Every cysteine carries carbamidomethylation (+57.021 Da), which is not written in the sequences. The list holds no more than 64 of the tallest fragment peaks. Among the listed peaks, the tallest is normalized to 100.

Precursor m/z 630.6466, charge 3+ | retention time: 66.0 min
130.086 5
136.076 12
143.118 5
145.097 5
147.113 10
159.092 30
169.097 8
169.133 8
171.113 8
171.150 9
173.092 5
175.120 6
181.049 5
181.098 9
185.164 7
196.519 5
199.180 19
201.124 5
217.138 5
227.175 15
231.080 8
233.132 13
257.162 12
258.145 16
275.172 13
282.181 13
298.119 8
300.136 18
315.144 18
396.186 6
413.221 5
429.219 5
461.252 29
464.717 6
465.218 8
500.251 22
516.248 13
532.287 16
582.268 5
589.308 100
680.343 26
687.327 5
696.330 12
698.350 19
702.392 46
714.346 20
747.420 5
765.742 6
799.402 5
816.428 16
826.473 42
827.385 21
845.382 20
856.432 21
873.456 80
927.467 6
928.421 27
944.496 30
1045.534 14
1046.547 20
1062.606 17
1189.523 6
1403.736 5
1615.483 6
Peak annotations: 589.308 y5 | 873.456 y8 | 702.392 y6 | 159.092 Imm-W | 944.496 y9 | 461.252 y3 | 928.421 b9-H2O | 680.343 b7-H2O | 500.251 b5 | 856.432 y8-NH3 | 827.385 b8-H2O | 845.382 b8 | 698.350 b7 | 315.144 internal-WQ | 300.136 b3 | 258.145 y2-NH3 | 816.428 y7 | 532.287 y4 | 1045.534 y10 | 282.181 internal-PAL | 275.172 y2 | 257.162 y2-H2O | 147.113 y1 | 171.113 internal-IG | 169.097 internal-PA | 927.467 y9-NH3 | 413.221 b4 | 145.097 internal-TA-CO | 130.086 y1-NH3 | 143.118 internal-IG-CO | 799.402 y7-NH3 | 201.124 internal-LS | 173.092 internal-TA | 687.327 y13-NH3++
Ranked matches: {"MPALSPTM(ox)TAGNIGAWQK": 0.60, "M(ox)PALSPTMTAGNIGAWQK": 0.40}
Source protein: Acetyltransferase component of pyruvate dehydrogenase complex (SMACR_09047, A0A8S8ZK53)
Residues: 39-56

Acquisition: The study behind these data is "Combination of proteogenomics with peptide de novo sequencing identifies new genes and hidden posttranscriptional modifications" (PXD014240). The biological material was derived from Sordaria macrospora. Conditions of this sample: strain: R19027 (wild type); genotype: wild type; genome: PRJNA391581; material: mycelium; time: 7 days; medium: BMM liquid medium; method: trypsin digestion, pH 8. The digest was prepared with trypsin.